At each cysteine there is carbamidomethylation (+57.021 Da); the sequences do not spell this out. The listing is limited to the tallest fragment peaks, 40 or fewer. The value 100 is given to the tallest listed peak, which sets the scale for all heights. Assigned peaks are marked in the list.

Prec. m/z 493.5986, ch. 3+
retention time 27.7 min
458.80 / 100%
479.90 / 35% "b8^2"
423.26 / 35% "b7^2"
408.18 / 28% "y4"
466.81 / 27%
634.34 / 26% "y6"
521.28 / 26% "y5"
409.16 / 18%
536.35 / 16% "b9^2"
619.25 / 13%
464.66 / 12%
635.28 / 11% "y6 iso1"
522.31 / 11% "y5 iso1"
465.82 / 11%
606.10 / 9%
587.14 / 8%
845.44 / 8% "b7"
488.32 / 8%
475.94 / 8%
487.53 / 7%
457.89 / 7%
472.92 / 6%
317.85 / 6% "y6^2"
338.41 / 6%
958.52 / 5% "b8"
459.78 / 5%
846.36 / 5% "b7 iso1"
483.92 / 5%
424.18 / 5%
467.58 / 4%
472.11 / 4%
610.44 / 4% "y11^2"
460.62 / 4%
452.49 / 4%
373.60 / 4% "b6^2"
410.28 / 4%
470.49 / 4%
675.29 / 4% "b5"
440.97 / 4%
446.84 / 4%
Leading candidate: MKHYDAVIIGFGK 99%
Modified residues: none; Error: -0.8 ppm; Matched intensity: 44%; Observed mass: 1477.774 Da

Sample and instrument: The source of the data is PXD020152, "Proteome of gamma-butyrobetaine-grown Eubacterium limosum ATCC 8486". The biological material was derived from Eubacterium limosum. Sample conditions: strain: ATCC 8486; genome: CP019962.1; material: cells; treatment: gamma-butyrobetaine as growth substrate; dose: 50 mM; medium: defined anaerobic low salt medium. The peptides come from proteins digested with trypsin. Recorded on Orbitrap Fusion. MS2 resolution: low (0.5 m/z tolerance).